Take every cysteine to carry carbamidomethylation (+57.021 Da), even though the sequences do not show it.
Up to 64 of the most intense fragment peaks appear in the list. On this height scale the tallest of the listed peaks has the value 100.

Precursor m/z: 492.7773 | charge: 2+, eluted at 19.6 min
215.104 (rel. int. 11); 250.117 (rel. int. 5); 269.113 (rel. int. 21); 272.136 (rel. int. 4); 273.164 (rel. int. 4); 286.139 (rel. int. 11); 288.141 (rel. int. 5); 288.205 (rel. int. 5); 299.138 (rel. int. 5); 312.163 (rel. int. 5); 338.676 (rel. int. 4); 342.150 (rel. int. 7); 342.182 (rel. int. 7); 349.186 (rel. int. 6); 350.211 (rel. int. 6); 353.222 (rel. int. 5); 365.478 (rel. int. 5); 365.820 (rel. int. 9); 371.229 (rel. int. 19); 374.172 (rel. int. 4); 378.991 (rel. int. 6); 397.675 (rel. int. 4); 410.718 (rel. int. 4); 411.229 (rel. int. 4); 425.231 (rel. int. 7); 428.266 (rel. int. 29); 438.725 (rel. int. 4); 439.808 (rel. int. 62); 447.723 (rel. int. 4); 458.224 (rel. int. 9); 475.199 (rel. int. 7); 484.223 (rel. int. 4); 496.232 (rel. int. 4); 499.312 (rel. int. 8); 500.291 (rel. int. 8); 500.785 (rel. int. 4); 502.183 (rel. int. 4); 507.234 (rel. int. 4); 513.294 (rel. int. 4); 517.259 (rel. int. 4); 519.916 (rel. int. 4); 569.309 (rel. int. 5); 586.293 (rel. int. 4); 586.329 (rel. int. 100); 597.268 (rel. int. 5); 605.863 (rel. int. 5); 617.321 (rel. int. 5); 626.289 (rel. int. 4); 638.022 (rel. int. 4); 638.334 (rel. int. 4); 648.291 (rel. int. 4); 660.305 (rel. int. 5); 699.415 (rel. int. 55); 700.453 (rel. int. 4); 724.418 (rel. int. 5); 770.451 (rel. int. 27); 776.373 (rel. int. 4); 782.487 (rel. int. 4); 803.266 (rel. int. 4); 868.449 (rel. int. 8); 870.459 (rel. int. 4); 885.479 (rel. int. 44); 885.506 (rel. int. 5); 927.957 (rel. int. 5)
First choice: VN[Deamidated]AISAGPVR
Estimated probability: 0.99
Mods: deamidation on N2
Intensity explained: 49%
Species: Brucella abortus
Neutral mass: 983.540 Da
Residues the ladder does not order: S5-A6, G7-R10
Peak assignments:
y4: 428.266
y6: 586.329
y7: 699.415
y7^2: 350.211
y8: 770.451
y9: 885.479
b2: 215.104
b3: 286.139
y6-NH3: 569.309
y9-NH3: 868.449
b3-NH3: 269.113

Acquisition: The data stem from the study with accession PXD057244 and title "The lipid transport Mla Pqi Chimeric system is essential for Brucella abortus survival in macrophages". Origin (species): Brucella abortus. Recorded for this sample: material: cell lysate; extract: Strep-tag affinity pull-down of MpcA (MagStrep XT beads). Protease: trypsin. For these measurements the instrument was timsTOF Pro.